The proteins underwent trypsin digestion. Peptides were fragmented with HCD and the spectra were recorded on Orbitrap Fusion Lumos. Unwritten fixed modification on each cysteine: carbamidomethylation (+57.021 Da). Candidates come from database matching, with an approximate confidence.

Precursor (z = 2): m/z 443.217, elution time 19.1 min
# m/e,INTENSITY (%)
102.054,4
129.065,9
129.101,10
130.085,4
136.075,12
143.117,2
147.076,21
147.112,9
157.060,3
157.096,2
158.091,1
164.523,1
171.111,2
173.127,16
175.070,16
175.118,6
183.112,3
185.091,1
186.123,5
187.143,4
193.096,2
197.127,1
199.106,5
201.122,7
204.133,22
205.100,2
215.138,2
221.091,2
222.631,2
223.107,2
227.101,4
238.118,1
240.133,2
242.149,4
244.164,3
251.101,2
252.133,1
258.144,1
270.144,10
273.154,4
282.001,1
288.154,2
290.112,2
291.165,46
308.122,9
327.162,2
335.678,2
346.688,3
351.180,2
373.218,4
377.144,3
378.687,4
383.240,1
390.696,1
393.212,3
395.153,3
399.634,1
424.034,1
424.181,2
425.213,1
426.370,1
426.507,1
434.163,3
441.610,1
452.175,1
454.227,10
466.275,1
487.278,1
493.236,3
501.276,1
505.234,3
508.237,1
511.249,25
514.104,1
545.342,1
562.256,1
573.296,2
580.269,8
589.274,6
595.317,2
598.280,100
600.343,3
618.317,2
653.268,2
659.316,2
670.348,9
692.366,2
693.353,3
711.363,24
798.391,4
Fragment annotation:
- 129.101: y1-H2O
- 130.085: y1-NH3
- 136.075: Y immonium
- 147.076: a2
- 147.112: y1
- 157.060: b2-H2O
- 173.127: internal SI-CO
- 175.070: b2
- 183.112: internal SI-H2O
- 186.123: y2-H2O
- 193.096: internal GY-CO
- 201.122: internal SI
- 204.133: y2
- 221.091: internal GY
- 223.107: internal YS-CO
- 240.133: internal ISG-H2O
- 251.101: internal YS
- 258.144: internal ISG
- 270.144: b3-H2O
- 273.154: y3-H2O
- 288.154: b3
- 290.112: internal SGY-H2O
- 291.165: y3
- 308.122: internal SGY
- 390.696: y8-H2O(2+)
- 395.153: internal SGYS
- 454.227: y4
- 493.236: y5-H2O
- 511.249: y5
- 580.269: y6-H2O
- 598.280: y6
- 693.353: y7-H2O
- 711.363: y7
- 798.391: y8
Call: SSISGYSGK (prob. 0.99)
Modifications: none | Formula: C37H60N10O15 | Intensity explained: 74% | Bonds covered: 8 of 8 | Measured neutral mass: 884.419 Da | Stretches of unproven order: none